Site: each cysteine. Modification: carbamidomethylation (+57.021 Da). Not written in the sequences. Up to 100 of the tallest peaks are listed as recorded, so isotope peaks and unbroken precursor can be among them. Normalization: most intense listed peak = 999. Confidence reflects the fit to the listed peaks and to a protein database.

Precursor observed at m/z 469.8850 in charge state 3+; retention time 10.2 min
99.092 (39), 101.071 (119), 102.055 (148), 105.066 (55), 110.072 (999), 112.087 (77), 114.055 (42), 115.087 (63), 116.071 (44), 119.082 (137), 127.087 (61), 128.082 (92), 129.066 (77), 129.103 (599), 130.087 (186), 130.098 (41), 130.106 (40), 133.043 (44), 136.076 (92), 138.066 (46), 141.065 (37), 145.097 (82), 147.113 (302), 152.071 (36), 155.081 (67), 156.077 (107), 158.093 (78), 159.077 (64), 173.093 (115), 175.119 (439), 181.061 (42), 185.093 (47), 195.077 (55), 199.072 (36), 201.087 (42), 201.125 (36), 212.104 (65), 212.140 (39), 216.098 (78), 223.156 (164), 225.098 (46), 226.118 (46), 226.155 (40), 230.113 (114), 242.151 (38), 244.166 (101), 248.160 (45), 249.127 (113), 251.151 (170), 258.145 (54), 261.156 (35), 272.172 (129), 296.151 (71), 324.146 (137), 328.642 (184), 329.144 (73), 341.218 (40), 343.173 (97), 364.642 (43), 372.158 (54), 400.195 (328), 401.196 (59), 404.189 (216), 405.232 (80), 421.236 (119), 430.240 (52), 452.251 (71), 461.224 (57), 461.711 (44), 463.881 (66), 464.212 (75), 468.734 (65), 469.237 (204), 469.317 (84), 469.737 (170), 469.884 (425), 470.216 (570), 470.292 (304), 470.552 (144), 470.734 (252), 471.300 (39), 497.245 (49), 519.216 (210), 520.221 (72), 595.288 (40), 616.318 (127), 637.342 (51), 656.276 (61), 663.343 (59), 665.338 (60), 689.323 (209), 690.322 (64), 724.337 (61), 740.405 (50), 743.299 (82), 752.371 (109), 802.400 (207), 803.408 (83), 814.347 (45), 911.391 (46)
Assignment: RADGPPASHDGGDR - confident
Elemental formula: C55H86N22O22
Calculated monoisotopic mass: 1406.6287 Da
Error: +3.2 ppm
Bond coverage: 9 of 13
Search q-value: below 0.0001
Source protein: TBC1 domain family member 10B (Tbc1d10b, Q8BHL3)
Residues: 774-787
Precursor neutral mass: 1406.633 Da
Residues whose order the peaks leave open: R1-D3, G11-D13
Interpreted peaks: y1+ 175.119, y4+ 404.189, y5+ 519.216, y6+ 656.276, y6++ 328.642, y7++ 372.158, y8+ 814.347, y9+ 911.391, b3+ 343.173, b4+ 400.195, b5+ 497.245, b5++ 249.127, b7+ 665.338, b8+ 752.371, y1-NH3+ 158.093, a7+ 637.342, p-H2O+++ 463.881, p-NH3+++ 464.212, p+++ 469.884, immonium H 110.072, immonium R-NH3 112.087, y6++ isotope 329.144, b4+ isotope 401.196, p+++ isotope 470.216, p+++ 2nd isotope 470.552, y5+ isotope 520.221

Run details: Sample species: Mus musculus. Recorded for this sample: material: brain tryptic digest; dose: 100 ng peptide injected. Proteins were proteolysed with trypsin. Instrument = Q Exactive; fragmentation = HCD.